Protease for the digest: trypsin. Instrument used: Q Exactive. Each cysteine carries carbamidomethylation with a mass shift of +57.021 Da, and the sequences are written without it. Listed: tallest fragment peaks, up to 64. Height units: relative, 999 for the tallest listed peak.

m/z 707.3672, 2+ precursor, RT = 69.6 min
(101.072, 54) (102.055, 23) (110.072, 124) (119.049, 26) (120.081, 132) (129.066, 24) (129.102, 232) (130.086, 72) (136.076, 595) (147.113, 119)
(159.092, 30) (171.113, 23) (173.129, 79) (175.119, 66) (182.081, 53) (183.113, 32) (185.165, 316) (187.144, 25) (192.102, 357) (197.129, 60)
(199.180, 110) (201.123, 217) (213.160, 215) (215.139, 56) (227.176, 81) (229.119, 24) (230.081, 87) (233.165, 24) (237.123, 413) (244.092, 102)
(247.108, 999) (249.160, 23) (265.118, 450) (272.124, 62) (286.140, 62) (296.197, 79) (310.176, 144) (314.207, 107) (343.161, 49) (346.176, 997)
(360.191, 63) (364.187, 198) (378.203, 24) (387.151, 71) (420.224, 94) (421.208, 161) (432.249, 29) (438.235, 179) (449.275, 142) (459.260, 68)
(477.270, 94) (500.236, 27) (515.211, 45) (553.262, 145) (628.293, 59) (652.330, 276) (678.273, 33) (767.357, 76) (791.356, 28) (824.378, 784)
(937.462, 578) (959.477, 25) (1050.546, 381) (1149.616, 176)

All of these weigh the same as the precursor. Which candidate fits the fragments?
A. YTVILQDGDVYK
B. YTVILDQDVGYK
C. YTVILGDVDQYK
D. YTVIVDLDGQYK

It is C, YTVILGDVDQYK. Matched b and y ion counts: 9 for A, 9 for B, 13 for C and 9 for D.

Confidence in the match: confident
Labelled peaks: immonium Q 101.072, y1-H2O 129.102, y1-NH3 130.086, immonium Y 136.076, y1 147.113, int. LG 171.113, int. TV-CO 173.129, int. TV-H2O 183.113, int. VI-CO 185.165, int. IL-CO 199.180, int. TV 201.123, int. VI 213.160, int. IL 227.176, a2 237.123, int. DQ 244.092, b2-H2O 247.108, b2 265.118, int. GDV 272.124, int. LGD 286.140, int. TVI-H2O 296.197, y2 310.176, int. TVI 314.207, int. VDQ 343.161, b3-H2O 346.176, b3 364.187, int. GDVD 387.151, y3-H2O 420.224, y3-NH3 421.208, y3 438.235, a4 449.275, b4-H2O 459.260, b4 477.270, y4 553.262, y5 652.330, y6 767.357, y7 824.378, y8 937.462, y9 1050.546, y10 1149.616